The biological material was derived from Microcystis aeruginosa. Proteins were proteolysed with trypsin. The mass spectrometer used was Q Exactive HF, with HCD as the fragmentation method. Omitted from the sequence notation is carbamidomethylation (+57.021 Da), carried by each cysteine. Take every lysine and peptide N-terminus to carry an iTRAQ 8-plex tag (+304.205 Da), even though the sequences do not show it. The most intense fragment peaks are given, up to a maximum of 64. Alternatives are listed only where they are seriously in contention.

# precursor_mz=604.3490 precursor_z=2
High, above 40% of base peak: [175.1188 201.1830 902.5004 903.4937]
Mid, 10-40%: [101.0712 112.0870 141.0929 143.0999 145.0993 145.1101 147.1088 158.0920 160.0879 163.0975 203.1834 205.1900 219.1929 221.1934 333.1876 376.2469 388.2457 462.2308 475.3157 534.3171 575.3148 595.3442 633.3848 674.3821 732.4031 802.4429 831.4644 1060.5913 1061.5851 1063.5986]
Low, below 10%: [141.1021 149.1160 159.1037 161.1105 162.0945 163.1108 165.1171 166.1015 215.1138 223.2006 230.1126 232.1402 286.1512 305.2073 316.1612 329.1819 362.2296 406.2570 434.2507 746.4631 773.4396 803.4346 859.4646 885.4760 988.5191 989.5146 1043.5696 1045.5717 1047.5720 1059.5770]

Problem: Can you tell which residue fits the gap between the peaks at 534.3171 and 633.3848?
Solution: The residue mass of valine (V) is 99.0684, which matches the gap of 99.0677.

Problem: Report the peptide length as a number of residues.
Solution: Length: 8 residues.

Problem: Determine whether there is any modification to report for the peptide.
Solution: Modifications to report: none.

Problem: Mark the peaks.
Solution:
- immonium Q, 101.0712
- immonium R-NH3, 112.0870
- y1-NH3, 158.0920
- y1, 175.1188
- y2-NH3, 215.1138
- y2, 232.1402
- y3-NH3, 316.1612
- y6-NH3 2+, 329.1819
- y3, 333.1876
- b1, 406.2570
- y4, 462.2308
- b2, 534.3171
- y5, 575.3148
- prec-H2O 2+, 595.3442
- b3, 633.3848
- y6, 674.3821
- b4, 746.4631
- y7, 802.4429

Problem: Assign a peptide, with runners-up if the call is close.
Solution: TQVIETGR
Probability: 0.99
Other possibilities: none

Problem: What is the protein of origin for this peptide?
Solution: Uncharacterized protein (MAE_11220, B0JSQ0), residues 155 to 162.